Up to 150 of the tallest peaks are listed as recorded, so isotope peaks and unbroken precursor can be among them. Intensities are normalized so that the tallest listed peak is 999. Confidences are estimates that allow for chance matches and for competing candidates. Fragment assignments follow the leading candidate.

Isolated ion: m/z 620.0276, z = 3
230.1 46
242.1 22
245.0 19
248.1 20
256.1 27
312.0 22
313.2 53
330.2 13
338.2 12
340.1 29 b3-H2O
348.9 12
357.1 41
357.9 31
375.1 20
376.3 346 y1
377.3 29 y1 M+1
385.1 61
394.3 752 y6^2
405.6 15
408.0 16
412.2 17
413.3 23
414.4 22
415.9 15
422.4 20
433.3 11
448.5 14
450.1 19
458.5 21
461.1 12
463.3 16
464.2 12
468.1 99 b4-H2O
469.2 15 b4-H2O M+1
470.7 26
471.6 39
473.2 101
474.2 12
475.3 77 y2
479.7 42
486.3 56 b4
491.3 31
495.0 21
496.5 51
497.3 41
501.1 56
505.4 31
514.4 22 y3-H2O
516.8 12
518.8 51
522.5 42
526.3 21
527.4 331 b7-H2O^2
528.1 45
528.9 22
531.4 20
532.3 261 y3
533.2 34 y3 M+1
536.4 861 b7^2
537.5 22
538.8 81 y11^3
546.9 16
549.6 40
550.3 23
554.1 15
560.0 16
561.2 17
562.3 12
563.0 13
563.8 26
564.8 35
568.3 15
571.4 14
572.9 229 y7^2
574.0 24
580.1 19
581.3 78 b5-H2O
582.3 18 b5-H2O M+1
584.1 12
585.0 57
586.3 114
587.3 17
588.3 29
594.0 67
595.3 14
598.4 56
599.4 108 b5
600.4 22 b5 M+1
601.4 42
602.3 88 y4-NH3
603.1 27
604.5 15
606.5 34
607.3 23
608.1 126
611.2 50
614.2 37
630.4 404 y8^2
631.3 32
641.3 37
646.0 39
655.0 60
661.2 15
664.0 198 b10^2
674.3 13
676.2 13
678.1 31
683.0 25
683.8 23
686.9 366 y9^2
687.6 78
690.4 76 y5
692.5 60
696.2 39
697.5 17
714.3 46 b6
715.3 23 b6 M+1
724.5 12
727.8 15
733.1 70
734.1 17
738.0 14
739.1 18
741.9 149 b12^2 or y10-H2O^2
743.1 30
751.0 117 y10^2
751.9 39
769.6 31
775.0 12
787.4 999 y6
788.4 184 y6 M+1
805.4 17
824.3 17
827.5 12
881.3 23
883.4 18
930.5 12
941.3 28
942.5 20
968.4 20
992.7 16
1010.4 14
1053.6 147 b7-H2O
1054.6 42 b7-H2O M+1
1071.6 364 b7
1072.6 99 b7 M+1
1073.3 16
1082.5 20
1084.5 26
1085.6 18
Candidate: EDLQLDK(tmt)PASGVK(tmt)
Est. probability: 0.99
Mods: a TMT 6/10/11-plex tag on K7 and a TMT 6/10/11-plex tag on K13
Molecular formula: C76[13C]8H142N18[15N]2O26
Error: -0.2 ppm
Explained intensity: 67%
Bonds covered: 10 of 12
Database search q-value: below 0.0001
From protein: General transcription factor II-I (GTF2I, P78347)
Position in protein: 444-456
Taxon: Homo sapiens
Measured neutral mass: 1857.061 Da
Residues whose order the peaks leave open: E1-D2, A9-S10

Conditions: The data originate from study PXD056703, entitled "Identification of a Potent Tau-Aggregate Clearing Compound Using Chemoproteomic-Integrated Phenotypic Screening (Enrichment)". Origin (species): Homo sapiens. Experimental condition: strain: SH-SY5Y; material: cell lysate; extract: streptavidin enrichment of probe-labelled proteins. The protease here was trypsin. MS instrument: Orbitrap Fusion Lumos | fragmentation: CID. Fragment masses are of low resolution, good to about 0.5 m/z.